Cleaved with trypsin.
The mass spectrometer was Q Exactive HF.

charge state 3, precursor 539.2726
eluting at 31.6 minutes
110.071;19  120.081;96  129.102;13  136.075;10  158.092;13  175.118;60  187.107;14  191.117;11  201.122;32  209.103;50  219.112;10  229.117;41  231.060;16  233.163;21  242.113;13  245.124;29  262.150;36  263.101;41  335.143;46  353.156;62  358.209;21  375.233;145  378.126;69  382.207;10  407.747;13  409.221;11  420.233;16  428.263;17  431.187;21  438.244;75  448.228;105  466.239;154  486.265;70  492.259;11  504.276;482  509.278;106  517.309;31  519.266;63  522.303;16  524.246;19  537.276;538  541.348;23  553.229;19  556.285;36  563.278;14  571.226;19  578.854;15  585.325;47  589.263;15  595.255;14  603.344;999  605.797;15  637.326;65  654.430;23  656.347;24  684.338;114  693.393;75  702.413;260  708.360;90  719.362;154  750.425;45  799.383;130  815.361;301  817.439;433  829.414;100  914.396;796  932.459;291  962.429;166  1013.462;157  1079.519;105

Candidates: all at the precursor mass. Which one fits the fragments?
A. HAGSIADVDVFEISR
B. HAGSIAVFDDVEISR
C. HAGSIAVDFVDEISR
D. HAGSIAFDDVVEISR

The answer is D. The number of matched b and y ions is 10 for A, 11 for B, 9 for C and 16 for D.

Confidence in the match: 0.99
Fragment assignments: imm H 110.071 | imm F 120.081 | y1-NH3+ 158.092 | y1+ 175.118 | internal AF-CO 191.117 | internal SI 201.122 | b2+ 209.103 | internal AF 219.112 | internal VE 229.117 | internal DD 231.060 | y2-NH3+ 245.124 | y2+ 262.150 | internal FD 263.101 | b4-H2O+ 335.143 | b4+ 353.156 | y3-NH3+ 358.209 | y3+ 375.233 | internal FDD 378.126 | y7++ 409.221 | a5+ 438.244 | b5-H2O+ 448.228 | b5+ 466.239 | y4-H2O+ 486.265 | y4+ 504.276 | a6+ 509.278 | b6-H2O+ 519.266 | b6+ 537.276 | y5+ 603.344 | a7+ 656.347 | b7+ 684.338 | y6+ 702.413 | y7+ 817.439 | b9+ 914.396 | y8+ 932.459 | b10+ 1013.462